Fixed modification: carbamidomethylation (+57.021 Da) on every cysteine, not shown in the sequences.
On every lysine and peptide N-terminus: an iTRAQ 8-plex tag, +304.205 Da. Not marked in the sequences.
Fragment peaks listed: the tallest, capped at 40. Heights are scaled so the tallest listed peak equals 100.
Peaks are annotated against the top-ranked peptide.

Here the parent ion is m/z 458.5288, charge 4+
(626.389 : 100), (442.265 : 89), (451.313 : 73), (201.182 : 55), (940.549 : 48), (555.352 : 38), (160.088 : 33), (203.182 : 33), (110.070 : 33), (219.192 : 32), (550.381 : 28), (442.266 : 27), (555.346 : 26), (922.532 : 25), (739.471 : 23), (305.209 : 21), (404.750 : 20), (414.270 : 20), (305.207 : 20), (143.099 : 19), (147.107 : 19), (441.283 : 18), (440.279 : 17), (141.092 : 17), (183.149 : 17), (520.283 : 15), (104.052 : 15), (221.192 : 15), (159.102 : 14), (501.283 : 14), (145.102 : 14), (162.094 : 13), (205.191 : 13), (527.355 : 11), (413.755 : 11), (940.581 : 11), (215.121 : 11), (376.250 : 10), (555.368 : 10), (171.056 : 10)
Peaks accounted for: 451.313 [y1 +K], 550.381 [y2 +V], 442.266 [b1 +H], 555.352 [b2 +L], 626.389 [b3 +A], 739.471 [b4 +I], 413.755 [b5 2+ +S], 940.549 [b6 +N], 404.750 [b5-H2O 2+], 922.532 [b6-H2O], 414.270 [a1], 527.355 [a2], 104.052 [immonium M], 110.070 [immonium H], 305.209 [tag ion]
Peptide matches:
#1 HLAISNMPLVK, probability 0.99
Modifications: only the fixed ones; Precursor mass error: -8.2 ppm; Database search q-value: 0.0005; Measured neutral mass: 1830.086 Da; Residues whose order the peaks leave open: M7-L9

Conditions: The sample under study is from Mus musculus. Experimental condition: material: cultured fibroblast cells; time: 24 h treatment; medium: DMEM with 10% fetal bovine serum; mixed in run: normal NIH-3T3 and Ras-transformed NIH-3T3 cells treated with vehicle (DMSO), geldanamycin, PU-H71 or pochoxime A. The protein sample was treated with trypsin for digestion. Acquired on TripleTOF 5600.